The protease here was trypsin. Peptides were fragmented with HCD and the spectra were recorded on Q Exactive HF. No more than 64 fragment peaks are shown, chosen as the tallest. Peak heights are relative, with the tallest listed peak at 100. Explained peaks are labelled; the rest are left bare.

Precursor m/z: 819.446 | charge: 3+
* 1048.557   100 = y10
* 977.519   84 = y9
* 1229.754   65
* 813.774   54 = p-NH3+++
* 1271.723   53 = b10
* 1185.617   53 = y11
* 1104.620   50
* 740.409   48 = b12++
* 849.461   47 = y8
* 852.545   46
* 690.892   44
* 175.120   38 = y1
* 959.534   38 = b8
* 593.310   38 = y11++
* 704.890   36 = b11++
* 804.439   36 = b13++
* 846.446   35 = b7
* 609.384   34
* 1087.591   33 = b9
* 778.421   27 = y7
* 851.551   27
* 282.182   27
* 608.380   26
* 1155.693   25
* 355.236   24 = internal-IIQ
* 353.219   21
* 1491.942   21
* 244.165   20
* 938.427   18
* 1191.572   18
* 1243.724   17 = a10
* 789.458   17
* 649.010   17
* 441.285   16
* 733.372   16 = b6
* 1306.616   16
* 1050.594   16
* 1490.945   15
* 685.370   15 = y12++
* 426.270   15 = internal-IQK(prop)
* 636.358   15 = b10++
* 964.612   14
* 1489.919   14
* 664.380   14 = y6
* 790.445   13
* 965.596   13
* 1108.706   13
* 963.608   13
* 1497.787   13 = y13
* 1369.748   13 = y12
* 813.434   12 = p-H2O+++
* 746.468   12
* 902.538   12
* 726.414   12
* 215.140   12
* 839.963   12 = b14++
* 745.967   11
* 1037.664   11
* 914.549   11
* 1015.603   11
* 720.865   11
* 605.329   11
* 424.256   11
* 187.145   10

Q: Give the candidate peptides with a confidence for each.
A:
* YRELGNIIQK(prop)HAQANGFSVVR (confidence 0.90)

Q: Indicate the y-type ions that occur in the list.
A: y1, y6, y7, y8, y9, y10, y11, y12 and y13.